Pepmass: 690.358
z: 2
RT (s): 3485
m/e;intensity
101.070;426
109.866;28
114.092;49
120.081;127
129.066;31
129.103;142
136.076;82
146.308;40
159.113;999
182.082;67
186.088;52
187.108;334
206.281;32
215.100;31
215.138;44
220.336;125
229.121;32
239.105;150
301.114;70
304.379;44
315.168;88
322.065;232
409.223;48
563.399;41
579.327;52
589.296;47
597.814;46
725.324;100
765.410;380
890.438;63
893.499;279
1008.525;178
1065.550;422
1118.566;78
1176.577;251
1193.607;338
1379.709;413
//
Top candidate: SVQGDKWRALGY, probability 99%
PTMs: none
Formula: C62H94N18O18
Monoisotopic mass: 1378.6993 Da
Bond coverage: 8 of 11
Observed mass: 1378.701 Da
Order not fixed by the main ion series: S1-V2, R8-L10
What each peak is: a2 (159.11), Imm-Q (101.07), y9 (1065.55), precursor (1379.71), y6 (765.41), y10 (1193.61), b2 (187.11), y7 (893.50), y10-NH3 (1176.58), y8 (1008.53), y2 (239.11), b3 (315.17), Imm-Y (136.08), internal QGD (301.11), y1 (182.08), internal QG (186.09), y5 (579.33)

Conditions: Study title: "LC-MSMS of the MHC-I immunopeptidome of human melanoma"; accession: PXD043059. Sample source (organism): Homo sapiens. Sample details: extract: MHC class I immunoprecipitated peptides. Enzyme field: none; sample not digested. The instrument in this experiment was orbitrap.